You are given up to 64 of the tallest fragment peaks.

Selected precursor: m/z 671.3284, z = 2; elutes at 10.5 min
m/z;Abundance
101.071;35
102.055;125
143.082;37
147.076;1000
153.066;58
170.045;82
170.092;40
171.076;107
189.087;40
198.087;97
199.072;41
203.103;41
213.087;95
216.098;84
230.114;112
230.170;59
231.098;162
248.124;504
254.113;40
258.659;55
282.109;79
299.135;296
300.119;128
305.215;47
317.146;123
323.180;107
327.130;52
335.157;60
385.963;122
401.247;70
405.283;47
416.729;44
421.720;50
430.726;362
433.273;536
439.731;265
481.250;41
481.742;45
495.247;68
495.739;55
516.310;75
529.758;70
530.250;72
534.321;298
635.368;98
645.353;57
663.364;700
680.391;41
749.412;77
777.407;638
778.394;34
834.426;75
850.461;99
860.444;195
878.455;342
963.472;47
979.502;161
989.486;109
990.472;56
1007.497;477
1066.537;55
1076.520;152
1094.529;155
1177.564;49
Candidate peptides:
* [TMTpro]-QTENTESTQ 99%
PTMs: a TMTpro tag on the N-terminus
Formula: C47[13C]7H89N13[15N]2O24
Mass error: +3.1 ppm
Bonds covered: 8 of 8
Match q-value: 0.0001
From protein: Large ribosomal subunit protein mL39 (Mrpl39, Q9JKF7)
Measured neutral mass: 1340.642 Da
Order taken from the database: none
Ions assigned: imm(Q) at 101.071, imm(E) at 102.055, y1 at 147.076, ST-H2O internal at 171.076, ST internal at 189.087, NT-H2O internal at 198.087, NT internal at 216.098, y2-H2O at 230.114, y2-NH3 at 231.098, y2 at 248.124, tag ion at 305.215, y3-H2O at 317.146, y3 at 335.157, a1 at 405.283, b1 at 433.273, b2-H2O at 516.310, b2 at 534.321, a3 at 635.368, b3-H2O at 645.353, b3 at 663.364, a4 at 749.412, b4 at 777.407, a5 at 850.461, b5-H2O at 860.444, b5 at 878.455, a6 at 979.502, b6-H2O at 989.486, b6-NH3 at 990.472, b6 at 1007.497, a7 at 1066.537, b7-H2O at 1076.520, b7 at 1094.529, b8-H2O at 1177.564

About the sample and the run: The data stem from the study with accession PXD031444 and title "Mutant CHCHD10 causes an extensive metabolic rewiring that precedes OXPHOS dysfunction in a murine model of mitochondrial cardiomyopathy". The material is from Mus musculus. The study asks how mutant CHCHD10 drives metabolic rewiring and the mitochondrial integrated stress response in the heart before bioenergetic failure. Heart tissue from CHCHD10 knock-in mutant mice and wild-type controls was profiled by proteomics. Recorded for this sample: material: heart. Digest: trypsin. Note that the data were acquired on Orbitrap Fusion Lumos with HCD fragmentation.